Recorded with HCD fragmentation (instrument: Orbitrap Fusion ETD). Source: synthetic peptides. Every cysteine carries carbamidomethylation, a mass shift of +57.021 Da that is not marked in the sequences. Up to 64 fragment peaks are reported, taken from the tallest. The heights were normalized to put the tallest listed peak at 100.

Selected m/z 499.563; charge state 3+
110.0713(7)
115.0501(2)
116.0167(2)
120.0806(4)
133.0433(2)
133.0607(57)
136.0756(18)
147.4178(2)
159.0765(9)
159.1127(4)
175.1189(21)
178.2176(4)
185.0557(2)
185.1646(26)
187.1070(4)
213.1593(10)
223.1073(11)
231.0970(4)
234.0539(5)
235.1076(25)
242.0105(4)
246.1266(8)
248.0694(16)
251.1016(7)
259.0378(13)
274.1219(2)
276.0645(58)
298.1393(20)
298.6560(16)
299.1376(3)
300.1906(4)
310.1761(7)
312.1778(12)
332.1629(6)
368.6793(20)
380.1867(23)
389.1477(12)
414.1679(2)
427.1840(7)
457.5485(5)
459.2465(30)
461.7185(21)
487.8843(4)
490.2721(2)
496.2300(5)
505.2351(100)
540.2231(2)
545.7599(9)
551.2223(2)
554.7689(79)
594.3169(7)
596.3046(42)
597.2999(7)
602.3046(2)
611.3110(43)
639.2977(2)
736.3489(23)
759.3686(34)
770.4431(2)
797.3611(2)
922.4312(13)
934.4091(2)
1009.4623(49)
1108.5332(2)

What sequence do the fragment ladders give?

The precursor has m/z 499.563 and charge 3+, which gives a neutral mass of 1495.667 Da.

y ladder, starting at 19.018 for water plus a proton, read from the C-terminus:
y1 175.1189: +156.1011 = R
y2 312.1778: +137.0589 = H
y3 459.2465: +147.0687 = F
y4 596.3046: +137.0581 = H
y5 759.3686: +163.0640 = Y
y6 922.4312: +163.0626 = Y
y7 1009.4623: +87.0311 = S
y8 1108.5332: +99.0709 = V
From the final y ion to the full peptide (MH+): 388.14 = a stretch that the mass alone does not identify

b series, read from the N-terminus, beginning at a proton (1.007):
b2 276.0645: +275.0572 = perhaps C(+57.02) + D (order unknown)
b3 389.1477: +113.0832 = L/I

Reading, N- to C-terminus: (275.0572 Da)LVSYYHFHR (unresolved stretches are given as masses). Leu and Ile weigh the same, so both are written L.

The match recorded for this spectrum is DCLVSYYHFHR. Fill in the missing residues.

Gap 275.0572 -> DC(+57.02) (275.058)
Whole peptide: calculated 1495.667 Da, measured 1495.667.

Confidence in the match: 0.99
Peak identities:
Imm-H 110.0713
Imm-F 120.0806
Imm-C(cam) 133.0433
Imm-Y 136.0756
internal VS-CO 159.1127
y1 175.1189
internal LV-CO 185.1646
internal VS 187.1070
internal LV 213.1593
internal SY-CO 223.1073
internal CL-CO 246.1266
a2 248.0694
internal SY 251.1016
internal CL 274.1219
b2 276.0645
y4(2+) 298.6560
internal LVS 300.1906
y2 312.1778
y5(2+) 380.1867
b3 389.1477
internal SYY 414.1679
y3 459.2465
y6(2+) 461.7185
y7-H2O(2+) 496.2300
y7(2+) 505.2351
y8-H2O(2+) 545.7599
internal SYYH 551.2223
y8(2+) 554.7689
y4 596.3046
y4 13C 597.2999
y9-H2O(2+) 602.3046
y9(2+) 611.3110
y5 759.3686
y6 922.4312
y7 1009.4623
y8 1108.5332